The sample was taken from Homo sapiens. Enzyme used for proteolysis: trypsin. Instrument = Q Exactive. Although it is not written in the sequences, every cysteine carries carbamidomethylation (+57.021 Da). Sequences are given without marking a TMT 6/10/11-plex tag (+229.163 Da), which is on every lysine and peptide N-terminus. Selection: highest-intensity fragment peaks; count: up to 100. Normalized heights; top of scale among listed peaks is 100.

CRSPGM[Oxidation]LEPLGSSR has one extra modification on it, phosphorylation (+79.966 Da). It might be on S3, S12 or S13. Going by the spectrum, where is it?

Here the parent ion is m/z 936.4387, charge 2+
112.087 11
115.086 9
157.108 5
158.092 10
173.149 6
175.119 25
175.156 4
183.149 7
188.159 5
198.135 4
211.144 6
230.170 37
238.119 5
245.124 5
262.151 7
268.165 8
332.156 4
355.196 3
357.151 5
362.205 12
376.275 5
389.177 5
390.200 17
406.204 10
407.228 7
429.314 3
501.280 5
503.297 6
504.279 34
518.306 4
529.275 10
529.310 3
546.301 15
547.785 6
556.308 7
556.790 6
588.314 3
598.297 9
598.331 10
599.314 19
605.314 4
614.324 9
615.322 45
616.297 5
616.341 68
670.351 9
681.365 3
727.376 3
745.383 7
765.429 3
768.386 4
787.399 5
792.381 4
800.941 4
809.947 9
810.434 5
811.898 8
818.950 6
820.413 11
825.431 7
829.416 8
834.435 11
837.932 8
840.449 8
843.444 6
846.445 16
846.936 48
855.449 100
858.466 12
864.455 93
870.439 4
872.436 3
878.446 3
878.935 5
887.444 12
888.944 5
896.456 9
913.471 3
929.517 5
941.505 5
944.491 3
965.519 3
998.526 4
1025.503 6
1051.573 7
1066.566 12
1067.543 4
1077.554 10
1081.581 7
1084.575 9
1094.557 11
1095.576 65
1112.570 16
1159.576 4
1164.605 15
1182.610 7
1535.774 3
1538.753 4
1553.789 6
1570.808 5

The observation of y4 at 406.204, y6 at 616.341 and y8 at 858.466 is consistent with S3 and inconsistent with S12. The site that agrees with y4 at 406.204, y6 at 616.341 and y8 at 858.466 is S3 and not S13. The modification is located at S3, i.e. CRS[Phospho]PGM[Oxidation]LEPLGSSR.

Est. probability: 99%
Peak assignments: 112.087 -> imm(R-NH3); 157.108 -> y1-H2O; 158.092 -> y1-NH3; 175.119 -> y1; 230.170 -> intact tag; 245.124 -> y2-NH3; 262.151 -> y2; 268.165 -> internal PLG; 332.156 -> y3-NH3; 355.196 -> internal PLGS; 362.205 -> a1; 389.177 -> y4-NH3; 390.200 -> b1; 406.204 -> y4; 501.280 -> y5-H2O; 518.306 -> a2; 529.275 -> b2-NH3; 546.301 -> b2; 598.331 -> y6-H2O; 599.314 -> y6-NH3; 615.322 -> b3-H3PO4; 616.341 -> y6; 727.376 -> y7-H2O; 745.383 -> y7; 840.449 -> y8-H2O; 858.466 -> y8; 887.444 -> precursor-H3PO4^2+; 941.505 -> y9-CH4SO; 998.526 -> y10-CH4SO; 1095.576 -> y11-CH4SO; 1159.576 -> y11